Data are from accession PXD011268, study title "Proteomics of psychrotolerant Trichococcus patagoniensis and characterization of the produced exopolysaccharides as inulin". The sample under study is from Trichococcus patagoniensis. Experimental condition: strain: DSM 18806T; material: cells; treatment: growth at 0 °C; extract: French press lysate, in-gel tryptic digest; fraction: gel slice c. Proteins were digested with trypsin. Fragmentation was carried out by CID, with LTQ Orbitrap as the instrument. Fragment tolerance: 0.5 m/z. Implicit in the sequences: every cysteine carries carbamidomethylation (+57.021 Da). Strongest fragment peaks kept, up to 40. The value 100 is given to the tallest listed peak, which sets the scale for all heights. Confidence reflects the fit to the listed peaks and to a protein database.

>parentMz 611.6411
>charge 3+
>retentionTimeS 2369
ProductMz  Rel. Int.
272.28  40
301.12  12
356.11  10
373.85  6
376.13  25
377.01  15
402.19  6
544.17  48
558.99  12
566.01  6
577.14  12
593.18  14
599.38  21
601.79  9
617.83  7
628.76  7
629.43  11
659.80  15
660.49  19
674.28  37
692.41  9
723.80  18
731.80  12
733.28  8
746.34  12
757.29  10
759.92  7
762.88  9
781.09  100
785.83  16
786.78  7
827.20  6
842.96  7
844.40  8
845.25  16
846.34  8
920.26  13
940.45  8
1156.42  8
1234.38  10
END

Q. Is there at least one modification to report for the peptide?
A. Yes, it is modified: oxidation on M2 and oxidation on M9.

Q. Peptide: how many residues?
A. 15 amino acid residues.

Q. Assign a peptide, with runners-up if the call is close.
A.
#1 DM[Oxidation]PRIPDVM[Oxidation]FIVDPR 0.99

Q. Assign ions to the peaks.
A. 272.28: y2+, 373.85: y6++, 544.17: b9++, 599.38: y5+, 617.83: b10++, 629.43: b5+, 659.80: y11++, 674.28: b11++, 723.80: b12++, 746.34: y6+, 781.09: b13++, 785.83: y13++, 940.45: b8+, 1234.38: b10+

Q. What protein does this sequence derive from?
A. Small ribosomal subunit protein uS2 (rpsB, A0A2T5IKB4), residues 153 to 167.

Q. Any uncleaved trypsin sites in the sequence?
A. Yes, 1; the enzyme did not cut after R4.

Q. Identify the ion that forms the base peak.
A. It is b13++ at m/z 781.09: the first 13 residues (DMPRIPDVMFIVD), charge 2+.